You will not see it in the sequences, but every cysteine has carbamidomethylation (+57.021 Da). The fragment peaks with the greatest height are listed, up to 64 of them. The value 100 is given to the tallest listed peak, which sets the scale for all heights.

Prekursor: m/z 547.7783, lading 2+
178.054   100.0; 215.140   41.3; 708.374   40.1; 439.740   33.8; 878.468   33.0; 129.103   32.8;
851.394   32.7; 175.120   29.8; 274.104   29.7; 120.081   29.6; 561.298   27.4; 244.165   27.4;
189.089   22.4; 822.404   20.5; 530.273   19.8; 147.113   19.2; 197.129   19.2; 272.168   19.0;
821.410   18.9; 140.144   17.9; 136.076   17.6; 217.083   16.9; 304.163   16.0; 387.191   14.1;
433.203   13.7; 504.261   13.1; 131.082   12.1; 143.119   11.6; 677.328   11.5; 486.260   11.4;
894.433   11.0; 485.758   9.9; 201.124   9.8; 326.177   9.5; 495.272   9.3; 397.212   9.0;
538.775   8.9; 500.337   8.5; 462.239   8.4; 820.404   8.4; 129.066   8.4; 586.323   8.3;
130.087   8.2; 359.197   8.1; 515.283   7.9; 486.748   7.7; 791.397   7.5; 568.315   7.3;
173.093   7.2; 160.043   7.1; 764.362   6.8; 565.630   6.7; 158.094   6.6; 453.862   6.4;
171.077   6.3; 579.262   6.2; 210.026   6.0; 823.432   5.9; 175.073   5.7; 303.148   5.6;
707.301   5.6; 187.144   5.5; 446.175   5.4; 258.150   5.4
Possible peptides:
1. SEGLFKEER: 99%
Calculated mass: 1093.5404 Da; Matched intensity: 34%; Observed mass: 1093.542 Da; Order not shown by the fragments: none
Annotation:
178.054   100.0 (?); 215.140   41.3 (?); 708.374   40.1 (y5); 439.740   33.8 (y7 2+); 878.468   33.0 (y7); 129.103   32.8 (?);
851.394   32.7 (?); 175.120   29.8 (y1); 274.104   29.7 (b3); 120.081   29.6 (immonium F); 561.298   27.4 (y4); 244.165   27.4 (?);
189.089   22.4 (a2); 822.404   20.5 (?); 530.273   19.8 (?); 147.113   19.2 (?); 197.129   19.2 (?); 272.168   19.0 (?);
821.410   18.9 (?); 140.144   17.9 (?); 136.076   17.6 (?); 217.083   16.9 (b2); 304.163   16.0 (y2); 387.191   14.1 (b4);
433.203   13.7 (y3); 504.261   13.1 (y8 2+); 131.082   12.1 (?); 143.119   11.6 (?); 677.328   11.5 (?); 486.260   11.4 (?);
894.433   11.0 (?); 485.758   9.9 (?); 201.124   9.8 (?); 326.177   9.5 (?); 495.272   9.3 (?); 397.212   9.0 (?);
538.775   8.9 (prec-H2O 2+); 500.337   8.5 (?); 462.239   8.4 (?); 820.404   8.4 (?); 129.066   8.4 (?); 586.323   8.3 (?);
130.087   8.2 (?); 359.197   8.1 (?); 515.283   7.9 (?); 486.748   7.7 (?); 791.397   7.5 (b7); 568.315   7.3 (?);
173.093   7.2 (?); 160.043   7.1 (?); 764.362   6.8 (?); 565.630   6.7 (?); 158.094   6.6 (y1-NH3); 453.862   6.4 (?);
171.077   6.3 (?); 579.262   6.2 (?); 210.026   6.0 (?); 823.432   5.9 (?); 175.073   5.7 (?); 303.148   5.6 (?);
707.301   5.6 (?); 187.144   5.5 (?); 446.175   5.4 (?); 258.150   5.4 (?)

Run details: Proteins were subjected to digestion with trypsin. Peptides were fragmented with HCD and the spectra were recorded on LTQ Orbitrap Elite.